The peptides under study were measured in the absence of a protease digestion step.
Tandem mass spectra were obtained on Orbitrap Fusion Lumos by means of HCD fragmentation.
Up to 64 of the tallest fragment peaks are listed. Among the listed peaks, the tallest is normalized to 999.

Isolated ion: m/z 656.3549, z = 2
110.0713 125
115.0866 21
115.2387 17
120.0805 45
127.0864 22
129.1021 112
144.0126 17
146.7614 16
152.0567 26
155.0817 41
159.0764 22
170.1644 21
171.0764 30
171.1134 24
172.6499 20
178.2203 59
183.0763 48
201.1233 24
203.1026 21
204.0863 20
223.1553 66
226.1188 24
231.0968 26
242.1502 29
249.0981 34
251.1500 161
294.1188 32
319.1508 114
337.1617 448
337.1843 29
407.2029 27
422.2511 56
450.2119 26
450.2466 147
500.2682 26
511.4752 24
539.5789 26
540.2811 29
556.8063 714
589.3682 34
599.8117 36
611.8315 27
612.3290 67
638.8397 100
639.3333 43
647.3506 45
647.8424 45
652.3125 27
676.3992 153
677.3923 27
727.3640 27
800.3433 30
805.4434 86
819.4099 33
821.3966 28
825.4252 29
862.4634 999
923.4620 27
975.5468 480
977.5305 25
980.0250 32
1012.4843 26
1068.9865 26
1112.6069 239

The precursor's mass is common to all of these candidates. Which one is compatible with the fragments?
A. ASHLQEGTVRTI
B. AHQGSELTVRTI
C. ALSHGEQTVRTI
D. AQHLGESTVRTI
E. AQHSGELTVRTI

D, namely AQHLGESTVRTI. b and y ions that find a matching peak: 4 for A, 5 for B, 3 for C, 11 for D and 7 for E.

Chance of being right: 99%
Peak annotations: 110.0713 -> Imm-H, 171.1134 -> internal LG, 183.0763 -> b2-NH3, 201.1233 -> internal TV, 223.1553 -> internal HL-CO, 251.1500 -> internal HL, 319.1508 -> b3-H2O, 337.1617 -> b3, 422.2511 -> a4, 450.2466 -> b4, 540.2811 -> b10^2, 556.8063 -> y10^2, 589.3682 -> y5, 611.8315 -> y11-H2O^2, 612.3290 -> y11-NH3^2, 647.3506 -> p-H2O^2, 647.8424 -> p-NH3^2, 676.3992 -> y6, 805.4434 -> y7, 862.4634 -> y8, 923.4620 -> b9, 975.5468 -> y9, 1112.6069 -> y10